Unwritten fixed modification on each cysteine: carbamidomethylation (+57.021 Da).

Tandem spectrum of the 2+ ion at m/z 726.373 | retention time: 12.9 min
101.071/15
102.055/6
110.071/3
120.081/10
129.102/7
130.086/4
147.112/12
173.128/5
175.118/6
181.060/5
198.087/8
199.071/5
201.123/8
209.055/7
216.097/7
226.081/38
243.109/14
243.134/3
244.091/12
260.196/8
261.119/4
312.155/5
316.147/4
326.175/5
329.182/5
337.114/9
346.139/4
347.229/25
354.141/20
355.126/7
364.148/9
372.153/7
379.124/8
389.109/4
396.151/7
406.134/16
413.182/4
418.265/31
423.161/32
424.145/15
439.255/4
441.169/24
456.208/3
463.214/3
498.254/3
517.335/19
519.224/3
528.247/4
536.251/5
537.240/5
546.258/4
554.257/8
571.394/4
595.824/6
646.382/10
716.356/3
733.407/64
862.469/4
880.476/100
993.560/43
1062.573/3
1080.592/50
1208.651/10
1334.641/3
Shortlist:
1. ENQSLFSEVASLK, probability 99%
Elemental formula: C63H102N16O23; Monoisotopic mass: 1450.7304 Da; Share of listed intensity explained: 76%; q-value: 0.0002; Order not fixed by the main ion series: E1-N2
Peak assignments:
y1: 147.11
y2: 260.20
y3: 347.23
y4: 418.27
y5: 517.34
y6: 646.38
y7: 733.41
y8: 880.48
y9: 993.56
y10: 1080.59
y11: 1208.65
b2: 244.09
b3: 372.15
y1-H2O: 129.10
y1-NH3: 130.09
y8-H2O: 862.47
y10-H2O: 1062.57
y11-H2O(2+): 595.82
b2-H2O: 226.08
b3-H2O: 354.14
b3-NH3: 355.13
b4-H2O: 441.17
b5-H2O: 554.26
a1: 102.06
a2: 216.10
SL-CO internal: 173.13
SL internal: 201.12
NQ internal: 243.11
SEV internal: 316.15
QSL internal: 329.18
FSE-H2O internal: 346.14
FSE internal: 364.15
immonium Q: 101.07
immonium F: 120.08

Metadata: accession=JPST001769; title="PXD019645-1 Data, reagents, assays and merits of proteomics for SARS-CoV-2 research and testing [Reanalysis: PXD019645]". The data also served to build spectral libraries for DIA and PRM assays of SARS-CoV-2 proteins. Proteins were digested with trypsin. What were the spectra measured on? Orbitrap Fusion Lumos.